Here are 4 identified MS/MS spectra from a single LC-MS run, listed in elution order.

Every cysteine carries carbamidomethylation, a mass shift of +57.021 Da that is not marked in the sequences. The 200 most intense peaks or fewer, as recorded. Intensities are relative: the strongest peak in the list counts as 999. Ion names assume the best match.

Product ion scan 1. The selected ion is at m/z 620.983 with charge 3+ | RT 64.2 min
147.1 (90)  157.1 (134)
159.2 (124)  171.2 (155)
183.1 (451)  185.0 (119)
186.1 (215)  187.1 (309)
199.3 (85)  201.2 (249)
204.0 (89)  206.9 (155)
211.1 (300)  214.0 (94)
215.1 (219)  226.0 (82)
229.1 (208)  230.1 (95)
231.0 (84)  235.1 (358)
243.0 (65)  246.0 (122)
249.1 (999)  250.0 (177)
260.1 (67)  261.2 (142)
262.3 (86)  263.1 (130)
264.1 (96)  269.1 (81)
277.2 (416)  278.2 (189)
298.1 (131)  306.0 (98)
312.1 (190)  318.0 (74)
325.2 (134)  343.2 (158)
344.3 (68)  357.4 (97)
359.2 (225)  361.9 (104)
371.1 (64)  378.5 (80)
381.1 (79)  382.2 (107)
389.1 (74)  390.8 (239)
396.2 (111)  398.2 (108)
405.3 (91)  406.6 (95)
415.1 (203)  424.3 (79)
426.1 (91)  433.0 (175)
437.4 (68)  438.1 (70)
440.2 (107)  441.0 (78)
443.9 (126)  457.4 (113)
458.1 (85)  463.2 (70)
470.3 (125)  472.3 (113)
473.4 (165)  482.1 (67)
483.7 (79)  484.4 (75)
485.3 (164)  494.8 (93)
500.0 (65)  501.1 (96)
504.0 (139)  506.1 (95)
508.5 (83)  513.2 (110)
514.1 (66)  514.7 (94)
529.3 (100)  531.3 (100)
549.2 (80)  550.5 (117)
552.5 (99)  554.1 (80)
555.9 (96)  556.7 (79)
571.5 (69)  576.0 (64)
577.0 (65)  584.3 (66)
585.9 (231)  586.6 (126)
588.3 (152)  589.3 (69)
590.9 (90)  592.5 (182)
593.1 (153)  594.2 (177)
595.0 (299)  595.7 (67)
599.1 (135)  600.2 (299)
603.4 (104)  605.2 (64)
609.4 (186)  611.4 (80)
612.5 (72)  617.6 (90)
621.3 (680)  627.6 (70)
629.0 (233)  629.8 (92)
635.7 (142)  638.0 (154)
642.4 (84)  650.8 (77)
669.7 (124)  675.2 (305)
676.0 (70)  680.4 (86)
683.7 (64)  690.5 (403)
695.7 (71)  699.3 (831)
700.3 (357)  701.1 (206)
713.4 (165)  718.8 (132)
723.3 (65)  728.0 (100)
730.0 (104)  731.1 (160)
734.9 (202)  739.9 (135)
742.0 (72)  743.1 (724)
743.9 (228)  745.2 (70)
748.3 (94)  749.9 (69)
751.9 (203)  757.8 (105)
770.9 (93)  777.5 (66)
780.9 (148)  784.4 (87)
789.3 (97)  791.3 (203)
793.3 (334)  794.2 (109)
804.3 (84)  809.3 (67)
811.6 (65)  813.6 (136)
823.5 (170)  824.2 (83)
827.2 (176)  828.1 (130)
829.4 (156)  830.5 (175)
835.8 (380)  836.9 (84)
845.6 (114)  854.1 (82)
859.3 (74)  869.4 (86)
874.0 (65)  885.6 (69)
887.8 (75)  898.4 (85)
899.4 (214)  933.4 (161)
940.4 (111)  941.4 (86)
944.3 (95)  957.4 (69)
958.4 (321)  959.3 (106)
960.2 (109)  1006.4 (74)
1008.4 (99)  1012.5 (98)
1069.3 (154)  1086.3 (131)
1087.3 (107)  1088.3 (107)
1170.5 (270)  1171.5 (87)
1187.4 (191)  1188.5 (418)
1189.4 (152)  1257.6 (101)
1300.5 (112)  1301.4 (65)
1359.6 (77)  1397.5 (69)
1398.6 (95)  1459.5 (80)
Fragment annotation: 147.1 y1 +K, 261.2 y2 +N, 398.2 y3 +H, 485.3 y4 +S, 600.2 y5 +D, 713.4 y6 +L, 827.2 y7 +N, 958.4 y8 +M, 1086.3 y9 +Q, 1187.4 y10 +T, 1300.5 y11 +L, 650.8 y11²⁺, 1397.5 y12 +P, 699.3 y12²⁺, 743.1 y13²⁺ +S, 874.0 y15²⁺ +YV, 277.2 b2 +IY, 463.2 b4 +VS, 809.3 y7-H2O, 690.5 y12-H2O²⁺, 249.1 a2, 959.3 y8 M+1, 1087.3 y9 M+1, 1301.4 y11 M+1
Interpretation: IYVSPLTQMNLDSHNK as its M+1 isotope [firm, 99%]
Bonds covered: 15 of 15; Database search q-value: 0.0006; Order taken from the database: none

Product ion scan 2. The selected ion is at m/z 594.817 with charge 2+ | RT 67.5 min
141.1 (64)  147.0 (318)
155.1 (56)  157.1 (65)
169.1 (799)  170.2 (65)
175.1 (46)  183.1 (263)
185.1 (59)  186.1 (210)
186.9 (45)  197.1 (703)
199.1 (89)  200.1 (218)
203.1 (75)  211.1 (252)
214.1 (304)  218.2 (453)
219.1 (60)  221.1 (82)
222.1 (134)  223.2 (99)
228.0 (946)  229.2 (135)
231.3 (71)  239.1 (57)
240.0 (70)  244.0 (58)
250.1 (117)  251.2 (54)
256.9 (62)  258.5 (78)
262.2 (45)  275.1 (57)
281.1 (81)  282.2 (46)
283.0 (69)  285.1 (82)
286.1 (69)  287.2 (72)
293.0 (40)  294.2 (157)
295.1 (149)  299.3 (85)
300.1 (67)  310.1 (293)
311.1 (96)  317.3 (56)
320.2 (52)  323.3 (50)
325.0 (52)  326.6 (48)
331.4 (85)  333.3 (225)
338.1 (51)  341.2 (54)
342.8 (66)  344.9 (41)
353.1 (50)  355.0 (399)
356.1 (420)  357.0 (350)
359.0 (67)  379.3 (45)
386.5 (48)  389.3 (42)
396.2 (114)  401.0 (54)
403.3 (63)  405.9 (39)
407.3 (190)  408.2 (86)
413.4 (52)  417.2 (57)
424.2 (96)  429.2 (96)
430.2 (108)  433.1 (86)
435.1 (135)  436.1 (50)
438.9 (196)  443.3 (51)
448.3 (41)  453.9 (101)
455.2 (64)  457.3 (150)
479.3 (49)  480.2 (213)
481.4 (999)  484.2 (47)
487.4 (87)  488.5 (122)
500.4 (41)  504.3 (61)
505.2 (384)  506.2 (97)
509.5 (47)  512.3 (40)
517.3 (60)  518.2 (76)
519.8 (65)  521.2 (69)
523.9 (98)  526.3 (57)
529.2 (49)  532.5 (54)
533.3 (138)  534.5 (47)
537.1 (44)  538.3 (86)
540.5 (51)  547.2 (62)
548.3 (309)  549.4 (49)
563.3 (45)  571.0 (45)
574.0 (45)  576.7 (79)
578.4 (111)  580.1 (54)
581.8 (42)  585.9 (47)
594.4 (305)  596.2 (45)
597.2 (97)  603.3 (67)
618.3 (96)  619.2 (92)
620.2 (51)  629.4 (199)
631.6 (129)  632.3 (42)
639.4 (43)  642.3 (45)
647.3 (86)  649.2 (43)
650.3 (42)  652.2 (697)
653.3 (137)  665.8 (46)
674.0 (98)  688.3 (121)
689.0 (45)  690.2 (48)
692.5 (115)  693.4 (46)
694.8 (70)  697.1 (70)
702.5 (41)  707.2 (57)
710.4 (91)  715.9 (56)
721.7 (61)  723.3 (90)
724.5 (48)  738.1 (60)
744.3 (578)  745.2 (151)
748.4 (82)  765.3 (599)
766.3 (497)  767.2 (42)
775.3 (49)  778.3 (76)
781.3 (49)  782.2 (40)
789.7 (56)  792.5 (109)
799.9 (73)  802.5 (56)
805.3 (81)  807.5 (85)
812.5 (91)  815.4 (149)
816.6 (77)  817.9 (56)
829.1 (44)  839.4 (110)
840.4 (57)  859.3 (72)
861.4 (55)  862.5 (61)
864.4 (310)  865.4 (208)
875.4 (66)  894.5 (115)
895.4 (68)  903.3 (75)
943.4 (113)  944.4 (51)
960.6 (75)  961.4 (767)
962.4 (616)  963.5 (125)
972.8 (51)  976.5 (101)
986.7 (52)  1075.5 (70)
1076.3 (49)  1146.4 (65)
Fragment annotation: 147.0 y1 +K, 218.2 y2 +A, 505.2 y5 +GDN(+0.98), 652.2 y6 +F, 765.3 y7 +L, 864.4 y8 +V, 961.4 y9 +P, 481.4 y9²⁺, 1075.5 y10 +N, 538.3 y10²⁺, 228.0 b2 +LN, 325.0 b3 +P, 424.2 b4 +V, 211.1 b2-NH3, 723.3 b7-H2O, 839.4 b8-NH3, 396.2 a4, 200.1 a2 or y2-H2O, 943.4 y9-H2O or a9, 506.2 y5 M+1, 653.3 y6 M+1, 724.5 b7-H2O M+1, 840.4 b8-NH3 M+1, 865.4 y8 M+1
Interpretation: LNPVLFGDN(+0.98)AK [firm, 99%]
Bonds covered: 8 of 10; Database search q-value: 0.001; Order taken from the database: G7-N9

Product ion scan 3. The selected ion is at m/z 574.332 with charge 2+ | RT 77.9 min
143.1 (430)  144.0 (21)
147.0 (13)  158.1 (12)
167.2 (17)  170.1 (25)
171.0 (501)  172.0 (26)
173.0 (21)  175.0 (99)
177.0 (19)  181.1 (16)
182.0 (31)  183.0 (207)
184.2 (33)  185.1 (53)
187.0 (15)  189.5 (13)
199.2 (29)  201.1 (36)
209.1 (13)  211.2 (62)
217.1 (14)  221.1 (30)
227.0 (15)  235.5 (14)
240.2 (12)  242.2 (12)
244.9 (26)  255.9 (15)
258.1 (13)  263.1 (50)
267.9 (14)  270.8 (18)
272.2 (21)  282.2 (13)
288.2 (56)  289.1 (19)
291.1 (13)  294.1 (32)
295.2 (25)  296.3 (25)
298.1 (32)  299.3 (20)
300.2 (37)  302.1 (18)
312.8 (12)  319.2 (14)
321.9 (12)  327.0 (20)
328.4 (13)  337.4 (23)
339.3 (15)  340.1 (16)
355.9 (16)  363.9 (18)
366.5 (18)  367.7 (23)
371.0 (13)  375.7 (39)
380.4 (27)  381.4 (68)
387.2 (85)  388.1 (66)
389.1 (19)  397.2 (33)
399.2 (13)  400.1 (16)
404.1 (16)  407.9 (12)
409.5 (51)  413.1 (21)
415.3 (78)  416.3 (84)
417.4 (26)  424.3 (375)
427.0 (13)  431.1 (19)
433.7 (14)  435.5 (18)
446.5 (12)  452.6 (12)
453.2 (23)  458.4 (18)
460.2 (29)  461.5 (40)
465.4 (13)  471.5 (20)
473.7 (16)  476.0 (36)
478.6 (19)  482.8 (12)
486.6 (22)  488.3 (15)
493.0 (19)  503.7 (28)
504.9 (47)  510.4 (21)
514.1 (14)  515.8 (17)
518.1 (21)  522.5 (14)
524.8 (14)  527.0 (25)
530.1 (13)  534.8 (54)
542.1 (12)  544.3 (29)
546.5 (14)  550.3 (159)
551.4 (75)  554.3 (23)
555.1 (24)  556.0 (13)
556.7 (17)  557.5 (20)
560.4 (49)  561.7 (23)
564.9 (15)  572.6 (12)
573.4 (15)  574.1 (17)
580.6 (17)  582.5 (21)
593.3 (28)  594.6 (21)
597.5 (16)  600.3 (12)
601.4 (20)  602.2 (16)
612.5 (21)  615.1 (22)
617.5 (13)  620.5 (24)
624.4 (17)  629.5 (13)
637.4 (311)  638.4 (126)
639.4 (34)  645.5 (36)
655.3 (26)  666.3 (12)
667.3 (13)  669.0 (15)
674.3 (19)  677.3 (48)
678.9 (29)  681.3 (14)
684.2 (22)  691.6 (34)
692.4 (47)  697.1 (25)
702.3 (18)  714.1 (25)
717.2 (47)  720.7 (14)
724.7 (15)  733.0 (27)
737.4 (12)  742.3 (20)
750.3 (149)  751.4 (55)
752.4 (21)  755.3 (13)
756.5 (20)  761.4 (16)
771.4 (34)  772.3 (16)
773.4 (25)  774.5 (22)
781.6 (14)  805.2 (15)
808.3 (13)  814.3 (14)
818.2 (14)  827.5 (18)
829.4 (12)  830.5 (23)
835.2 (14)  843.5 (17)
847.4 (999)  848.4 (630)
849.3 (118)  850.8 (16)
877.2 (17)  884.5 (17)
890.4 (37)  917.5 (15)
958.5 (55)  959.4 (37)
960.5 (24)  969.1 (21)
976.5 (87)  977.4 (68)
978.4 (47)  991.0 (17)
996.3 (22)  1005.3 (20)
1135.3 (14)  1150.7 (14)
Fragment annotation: 175.0 y1 +R, 288.2 y2 +I, 387.2 y3 +V, 550.3 y4 +Y, 637.4 y5 +S, 750.3 y6 +L, 847.4 y7 +P, 424.3 y7²⁺, 976.5 y8 +E, 171.0 b2 +GL, 300.2 b3 +E, 397.2 b4 +P, 958.5 y8-H2O, 143.1 a2, 551.4 y4 M+1, 638.4 y5 M+1, 751.4 y6 M+1, 848.4 y7 M+1, 977.4 y8 M+1
Interpretation: GLEPLSYVIR as its M+1 isotope [firm, 99%]
Bonds covered: 8 of 9; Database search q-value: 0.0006; Order taken from the database: G1-L2

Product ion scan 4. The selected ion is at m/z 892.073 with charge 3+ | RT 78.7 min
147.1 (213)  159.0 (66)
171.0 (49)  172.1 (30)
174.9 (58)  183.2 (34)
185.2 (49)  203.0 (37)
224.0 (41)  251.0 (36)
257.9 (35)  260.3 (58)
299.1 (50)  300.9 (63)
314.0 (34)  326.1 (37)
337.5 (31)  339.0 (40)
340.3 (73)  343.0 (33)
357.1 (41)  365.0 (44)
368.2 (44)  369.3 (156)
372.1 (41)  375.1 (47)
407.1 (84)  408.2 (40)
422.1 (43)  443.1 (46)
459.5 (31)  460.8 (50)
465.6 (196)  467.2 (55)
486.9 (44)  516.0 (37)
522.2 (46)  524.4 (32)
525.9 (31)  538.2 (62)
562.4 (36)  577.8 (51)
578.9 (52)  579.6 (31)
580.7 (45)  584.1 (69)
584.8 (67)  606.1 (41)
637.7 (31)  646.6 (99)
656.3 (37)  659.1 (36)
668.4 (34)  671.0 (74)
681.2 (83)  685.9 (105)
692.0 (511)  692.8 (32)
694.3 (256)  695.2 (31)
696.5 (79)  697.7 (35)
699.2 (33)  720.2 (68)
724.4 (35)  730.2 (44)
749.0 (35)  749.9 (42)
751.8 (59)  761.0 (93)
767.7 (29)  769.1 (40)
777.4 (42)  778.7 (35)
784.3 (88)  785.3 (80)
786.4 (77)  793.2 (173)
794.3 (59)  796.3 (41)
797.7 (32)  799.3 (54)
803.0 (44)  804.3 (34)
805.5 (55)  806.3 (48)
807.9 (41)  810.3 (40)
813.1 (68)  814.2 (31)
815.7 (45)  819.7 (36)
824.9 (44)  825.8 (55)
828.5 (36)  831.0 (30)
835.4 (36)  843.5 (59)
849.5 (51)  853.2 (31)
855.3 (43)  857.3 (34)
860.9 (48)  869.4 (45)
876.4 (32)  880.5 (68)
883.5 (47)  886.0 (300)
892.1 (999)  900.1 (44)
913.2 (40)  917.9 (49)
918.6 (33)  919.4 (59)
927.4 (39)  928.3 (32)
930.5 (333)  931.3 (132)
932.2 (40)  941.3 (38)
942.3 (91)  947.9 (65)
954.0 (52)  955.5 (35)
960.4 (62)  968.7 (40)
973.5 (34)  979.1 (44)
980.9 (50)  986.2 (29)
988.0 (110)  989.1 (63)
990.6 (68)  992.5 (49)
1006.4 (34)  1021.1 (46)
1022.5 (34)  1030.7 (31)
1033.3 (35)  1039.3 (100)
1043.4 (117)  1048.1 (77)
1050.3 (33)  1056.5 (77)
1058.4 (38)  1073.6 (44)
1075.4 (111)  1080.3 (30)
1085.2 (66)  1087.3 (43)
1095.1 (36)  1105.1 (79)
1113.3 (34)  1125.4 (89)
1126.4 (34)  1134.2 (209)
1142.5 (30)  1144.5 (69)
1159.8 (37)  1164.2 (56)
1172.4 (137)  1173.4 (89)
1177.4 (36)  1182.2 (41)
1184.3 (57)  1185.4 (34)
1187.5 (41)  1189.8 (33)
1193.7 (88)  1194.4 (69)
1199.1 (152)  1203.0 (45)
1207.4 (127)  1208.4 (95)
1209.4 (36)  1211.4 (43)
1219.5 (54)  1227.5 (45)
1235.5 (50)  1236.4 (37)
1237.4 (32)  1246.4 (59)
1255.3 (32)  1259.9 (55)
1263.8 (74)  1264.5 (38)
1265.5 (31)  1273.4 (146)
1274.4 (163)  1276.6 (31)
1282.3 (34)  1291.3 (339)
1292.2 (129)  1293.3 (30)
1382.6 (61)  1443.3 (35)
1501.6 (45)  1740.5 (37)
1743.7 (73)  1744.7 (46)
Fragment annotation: 147.1 y1 +K, 260.3 y2 +I, 522.2 y4 +DF, 694.3 y6 +DG, 793.2 y7 +V, 930.5 y8 +H, 465.6 y8²⁺, 1043.4 y9 +L, 1172.4 y10 +E, 1382.6 y12 +PI, 692.0 y12²⁺, 857.3 y15²⁺ +DTD, 988.0 y17²⁺ +NF, 1056.5 y18²⁺ +H, 699.2 b6, 813.1 b7 +N, 960.4 b8 +F, 1075.4 b9 +D, 538.2 b9²⁺, 1291.3 b11 +TD, 1501.6 b13 +PI, 815.7 b14²⁺ +E, 1743.7 b15 +L, 990.6 b17²⁺ +HV, 1134.2 b20²⁺ +DGD, 1207.4 b21²⁺ +F, 443.1 b4-H2O, 681.2 b6-H2O, 942.3 b8-H2O, 407.1 y3 or b7²⁺, 1039.3 b18-H2O²⁺ or b18-NH3²⁺, 1125.4 b20-NH3²⁺ or b20-H2O²⁺, 886.0 precursor-H2O³⁺, 695.2 y6 M+1, 794.3 y7 M+1, 814.2 b7 M+1, 931.3 y8 M+1, 1173.4 y10 M+1, 1292.2 b11 M+1, 1744.7 b15 M+1
Interpretation: EEDSTHNFDTDPIELHVDGDFIK as its M+1 isotope [firm, 99%]
Bonds covered: 15 of 22; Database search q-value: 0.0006; Order taken from the database: E1-T5, T10-D11, P12-I13, D18-G19

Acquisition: organism=Filifactor alocis. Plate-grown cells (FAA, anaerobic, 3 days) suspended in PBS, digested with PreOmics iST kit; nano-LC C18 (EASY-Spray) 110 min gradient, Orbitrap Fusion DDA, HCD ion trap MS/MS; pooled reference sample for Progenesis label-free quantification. Conditions of this sample: material: cells; medium: fastidious anaerobe agar; time: 3 days; extract: tryptic digest (PreOmics iST). The peptides come from proteins digested with trypsin. Run on Orbitrap Fusion, fragmented with HCD. The fragment scans are low resolution (about ±0.5 m/z).